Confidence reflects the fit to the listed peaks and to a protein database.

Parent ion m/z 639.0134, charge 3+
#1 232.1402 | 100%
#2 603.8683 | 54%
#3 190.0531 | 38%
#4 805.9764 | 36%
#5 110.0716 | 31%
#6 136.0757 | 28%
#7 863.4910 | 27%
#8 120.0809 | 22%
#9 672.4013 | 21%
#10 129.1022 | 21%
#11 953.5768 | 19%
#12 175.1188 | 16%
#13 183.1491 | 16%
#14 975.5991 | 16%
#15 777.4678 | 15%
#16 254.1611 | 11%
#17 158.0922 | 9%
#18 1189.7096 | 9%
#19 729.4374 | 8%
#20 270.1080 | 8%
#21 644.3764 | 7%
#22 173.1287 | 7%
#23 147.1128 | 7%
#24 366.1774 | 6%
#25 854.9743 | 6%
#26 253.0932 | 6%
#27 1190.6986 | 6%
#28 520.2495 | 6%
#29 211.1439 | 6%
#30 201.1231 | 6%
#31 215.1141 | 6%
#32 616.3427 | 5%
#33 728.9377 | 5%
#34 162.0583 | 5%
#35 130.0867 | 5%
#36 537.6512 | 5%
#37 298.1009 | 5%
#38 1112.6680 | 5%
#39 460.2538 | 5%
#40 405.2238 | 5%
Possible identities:
#1 [Carbamyl]-M[Oxidation]NGPLHPRPLVALLDGR (0.99)
PTMs: carbamylation on the N-terminus and oxidation on M1; Theoretical neutral mass: 1914.0258 Da; Bond coverage: 10 of 16; Measured neutral mass: 1914.018 Da; Residues the ladder does not order: M1-N2, P7-R8, P9-V11, A12-L13, L14-D15
What each peak is: 110.0716 = H immonium; 158.0922 = y1-NH3; 175.1188 = y1; 183.1491 = internal-PL-CO; 211.1439 = internal-PL; 215.1141 = y2-NH3; 232.1402 = y2; 254.1611 = internal-PR; 405.2238 = internal-GPLH; 460.2538 = y4; 537.6512 = y15 3+; 603.8683 = y11 2+; 644.3764 = y6; 672.4013 = y12 2+; 728.9377 = y13 2+; 729.4374 = y13 2+ iso1; 777.4678 = y14 2+; 805.9764 = y15 2+; 953.5768 = y9; 1189.7096 = y11-NH3

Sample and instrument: Organism of origin: Homo sapiens. Experimental condition: material: fibroblast cells; treatment: interleukin 1-beta; extract: nuclear protein fraction; method: data-dependent LC-MS/MS, Q Exactive, label-free. Note that fragmentation was by HCD.